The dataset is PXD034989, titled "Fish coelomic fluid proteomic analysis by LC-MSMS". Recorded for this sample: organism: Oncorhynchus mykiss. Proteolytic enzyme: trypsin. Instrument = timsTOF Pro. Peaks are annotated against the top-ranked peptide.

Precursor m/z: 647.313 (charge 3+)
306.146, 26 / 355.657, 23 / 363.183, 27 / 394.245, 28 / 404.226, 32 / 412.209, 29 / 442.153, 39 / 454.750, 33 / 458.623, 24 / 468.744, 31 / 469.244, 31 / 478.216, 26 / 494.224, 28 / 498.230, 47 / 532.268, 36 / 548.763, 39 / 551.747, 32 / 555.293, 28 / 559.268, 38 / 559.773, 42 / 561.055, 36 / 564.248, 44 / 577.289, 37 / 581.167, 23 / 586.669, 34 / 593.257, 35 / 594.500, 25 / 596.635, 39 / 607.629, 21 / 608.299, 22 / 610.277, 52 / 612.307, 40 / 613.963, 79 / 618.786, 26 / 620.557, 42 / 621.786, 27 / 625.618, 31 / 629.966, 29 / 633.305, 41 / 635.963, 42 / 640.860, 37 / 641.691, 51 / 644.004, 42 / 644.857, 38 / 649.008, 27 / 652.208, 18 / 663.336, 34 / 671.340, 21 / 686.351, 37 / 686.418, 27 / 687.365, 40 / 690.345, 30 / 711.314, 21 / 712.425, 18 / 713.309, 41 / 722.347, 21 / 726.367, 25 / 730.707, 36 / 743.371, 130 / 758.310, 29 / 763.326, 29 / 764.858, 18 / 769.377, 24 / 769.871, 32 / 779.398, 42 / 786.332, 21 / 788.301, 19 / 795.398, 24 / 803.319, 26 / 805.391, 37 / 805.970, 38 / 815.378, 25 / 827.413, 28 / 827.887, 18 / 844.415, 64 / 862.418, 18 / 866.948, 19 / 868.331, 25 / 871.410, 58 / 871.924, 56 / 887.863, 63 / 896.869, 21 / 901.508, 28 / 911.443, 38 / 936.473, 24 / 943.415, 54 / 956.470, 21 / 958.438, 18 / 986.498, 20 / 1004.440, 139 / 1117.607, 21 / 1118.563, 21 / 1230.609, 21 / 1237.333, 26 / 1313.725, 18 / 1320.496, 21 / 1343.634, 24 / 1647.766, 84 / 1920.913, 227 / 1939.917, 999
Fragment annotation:
* 686.351 = y6
* 743.371 = y7
* 844.415 = y8
* 1004.440 = y9
* 559.268 = y10 2+
* 1230.609 = y11
* 871.410 = y16 2+
* 355.657 = b7 2+
* 412.209 = b8 2+
* 936.473 = b9
* 468.744 = b9 2+
* 548.763 = b10 2+
* 363.183 = y7-H2O 2+
* 494.224 = y9-NH3 2+
* 769.377 = y14-H2O 2+
* 769.871 = y14-NH3 2+
* 862.418 = y16-H2O 2+
* 911.443 = y17-NH3 2+
* 805.391 = b8-H2O
* 618.786 = b12-H2O 2+
* 1939.917 = p
* 469.244 = b9 2+ isotope
* 559.773 = y10 2+ isotope
Candidates, best first:
1. TPGESHTLIC[Carbamidomethyl]TGSGFTFK | probable, 90%
Intensity explained: 42%
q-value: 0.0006
Order taken from the database: T1-P2, G3-T7, S13-K18